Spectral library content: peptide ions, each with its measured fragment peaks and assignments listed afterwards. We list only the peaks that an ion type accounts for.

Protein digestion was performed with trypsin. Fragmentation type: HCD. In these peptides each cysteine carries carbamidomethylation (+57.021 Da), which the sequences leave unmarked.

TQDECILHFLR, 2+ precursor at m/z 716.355
110.072	22	H immonium
120.081	51	F immonium
175.119	43	y1
199.181	16	internal-IL-CO
213.087	50	b2-NH3
227.175	19	internal-IL
230.114	33	b2
288.203	22	y2
345.141	16	b3
435.271	42	y3
572.330	65	y4
657.322	16	y10-NH3^2
685.417	55	y5
798.498	36	y6
958.533	44	y7
1087.572	29	y8
1202.599	100	y9
Conf.: very strong, 99%